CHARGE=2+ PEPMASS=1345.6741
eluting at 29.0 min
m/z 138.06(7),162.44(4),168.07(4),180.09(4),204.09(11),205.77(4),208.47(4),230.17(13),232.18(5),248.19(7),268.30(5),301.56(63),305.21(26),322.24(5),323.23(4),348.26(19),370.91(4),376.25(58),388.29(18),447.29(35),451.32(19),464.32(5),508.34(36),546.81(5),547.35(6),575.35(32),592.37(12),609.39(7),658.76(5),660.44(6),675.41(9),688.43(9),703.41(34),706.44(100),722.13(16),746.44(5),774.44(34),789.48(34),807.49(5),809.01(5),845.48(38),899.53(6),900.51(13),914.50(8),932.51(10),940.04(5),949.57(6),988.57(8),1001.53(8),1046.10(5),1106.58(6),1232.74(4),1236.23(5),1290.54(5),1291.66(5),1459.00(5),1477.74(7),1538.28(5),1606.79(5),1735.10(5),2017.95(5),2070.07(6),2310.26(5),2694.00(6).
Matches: {"[TMTpro]-AAQQAASSSGQGQQAQT[Phospho]PTGK[TMTpro]": "99%"}
Mods: a TMTpro tag on the N-terminus, phosphorylation on T17 and a TMTpro tag on K21
Molecular formula: C95[13C]14H183N30[15N]4O42P
Calculated monoisotopic mass: 2689.3318 Da
Precursor mass error: +0.7 ppm
Bond coverage: 13 of 20
Residues whose order the peaks leave open: G10-Q11, G12-T17
Labelled peaks:
451.32,y1
508.34,y2
609.39,y3
706.44,y4
376.25,b1
447.29,b2
575.35,b3
703.41,b4
774.44,b5
845.48,b6
932.51,b7
1106.58,b9
1291.66,b11
688.43,y4-H2O
789.48,y5-H3PO4
988.57,y7-H3PO4
914.50,b7-H2O
1001.53,b8-H2O
348.26,a1
547.35,a3
675.41,a4
746.44,a5
305.21,intact tag

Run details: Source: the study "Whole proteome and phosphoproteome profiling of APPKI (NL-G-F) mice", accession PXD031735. Species of origin: Mus musculus. The sample: material: brain. Proteins were cut into peptides with trypsin. Acquired on Q Exactive HF with HCD.